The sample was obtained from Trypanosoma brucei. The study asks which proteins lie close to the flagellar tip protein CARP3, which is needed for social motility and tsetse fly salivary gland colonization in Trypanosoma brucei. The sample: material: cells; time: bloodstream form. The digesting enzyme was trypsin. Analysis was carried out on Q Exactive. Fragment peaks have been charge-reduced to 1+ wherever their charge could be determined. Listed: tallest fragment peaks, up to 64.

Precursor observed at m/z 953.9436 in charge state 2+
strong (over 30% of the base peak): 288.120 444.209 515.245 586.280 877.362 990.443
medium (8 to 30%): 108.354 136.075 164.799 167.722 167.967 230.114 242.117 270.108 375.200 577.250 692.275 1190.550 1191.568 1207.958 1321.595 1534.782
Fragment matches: b(3)-H2O 270.11; b(3) 288.12; y(3) 375.20; b(5) 444.21; b(6) 515.25; y(5) 577.25; b(7) 586.28; y(6) 692.28; y(8) 877.36; y(9) 990.44; y(11) 1190.55; y(12) 1321.60
Best match: (+42.01)-SSAVGAAMSLIGQDSDEAR [firm, 99%]
Mods: acetylation on the N-terminus; Matched intensity: 82%; Bonds covered: 10 of 18; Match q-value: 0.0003; Protein match: Translation initiation factor eIF2B subunit delta (Tb11.1400, Q4FKA6); Species: Trypanosoma brucei; Order not fixed by the main ion series: S1-A3, V4-G5, S9-L10, G12-Q13, S15-D16, E17-R19